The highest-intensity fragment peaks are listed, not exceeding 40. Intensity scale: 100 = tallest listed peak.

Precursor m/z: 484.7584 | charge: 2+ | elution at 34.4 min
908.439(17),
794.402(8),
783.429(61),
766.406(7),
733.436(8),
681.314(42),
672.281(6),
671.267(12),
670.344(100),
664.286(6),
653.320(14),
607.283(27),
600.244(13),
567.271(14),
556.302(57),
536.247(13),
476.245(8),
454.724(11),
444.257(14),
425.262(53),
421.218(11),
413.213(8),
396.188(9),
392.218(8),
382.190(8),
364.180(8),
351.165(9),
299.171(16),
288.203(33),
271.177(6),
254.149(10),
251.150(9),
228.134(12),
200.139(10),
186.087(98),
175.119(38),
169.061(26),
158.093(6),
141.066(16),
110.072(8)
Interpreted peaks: y1 +R (175.119), y2 +L (288.203), y3 +H (425.262), y4 +M (556.302), y5 +N (670.344), y6 +L (783.429), y6++ (392.218), b2 +AN (186.087), b3 +L (299.171), b4 +N (413.213), b6 +MH (681.314), b7 +L (794.402), y5-NH3 (653.320), y6-NH3 (766.406), b2-NH3 (169.061), b4-NH3 (396.188), b6-NH3 (664.286), a2 (158.093), a3 (271.177), precursor-NH3++ (476.245), int(NL-CO) (200.139), int(NL) (228.134), int(HL) (251.150), int(MHL) (382.190), H immonium (110.072)
Candidate: ANLNMHLR [0.99]
Formula: C40H69N15O11S
Calculated mass: 967.5022 Da
Matched intensity: 77%
Organism: Homo sapiens
Neutral mass: 967.502 Da
Order taken from the database: A1-N2

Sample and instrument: Biological source: Homo sapiens. The sample was digested using trypsin. Acquired with HCD fragmentation.